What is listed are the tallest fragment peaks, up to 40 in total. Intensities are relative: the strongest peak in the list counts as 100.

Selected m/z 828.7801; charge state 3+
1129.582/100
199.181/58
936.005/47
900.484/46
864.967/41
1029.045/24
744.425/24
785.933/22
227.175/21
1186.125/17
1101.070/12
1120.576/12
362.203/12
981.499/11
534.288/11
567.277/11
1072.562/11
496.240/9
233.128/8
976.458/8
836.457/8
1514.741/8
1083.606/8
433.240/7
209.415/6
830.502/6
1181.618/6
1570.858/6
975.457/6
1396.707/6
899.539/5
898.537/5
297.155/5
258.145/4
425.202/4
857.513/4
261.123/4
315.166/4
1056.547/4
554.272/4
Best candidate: ILGGSWAAGTPSRFPELPITASQK, 0.99
Modifications: none
Molecular formula: C113H178N30O33
Calculated monoisotopic mass: 2483.3173 Da
Precursor error: +0.5 ppm
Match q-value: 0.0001
Observed mass: 2483.318 Da
Order taken from the database: P11-F14, P15-E16, P18-I19, S22-K24
Peak labels:
y3 362.203
y4 433.240
y5 534.288
y7 744.425
y8 857.513
y10 1083.606
y14 1570.858
y14++ 785.933
y15++ 836.457
y16++ 864.967
y17++ 900.484
y18++ 936.005
y19++ 1029.045
y20++ 1072.562
y21++ 1101.070
y22++ 1129.582
y23++ 1186.125
b2 227.175
y2-NH3 258.145
y22-H2O++ 1120.576
a2 199.181
internal LGGS 315.166

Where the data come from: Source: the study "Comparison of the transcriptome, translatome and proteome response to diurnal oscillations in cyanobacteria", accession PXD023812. Sample origin: Synechocystis sp. PCC 6803 substr. GT-I. Recorded for this sample: strain: PCC 6803 substrain GT-I; material: cells; medium: BG-11; setting: turbidostat photobioreactor, artificial day-night light regime, 7% CO2. Protease: trypsin. These are HCD spectra acquired on Q Exactive HF.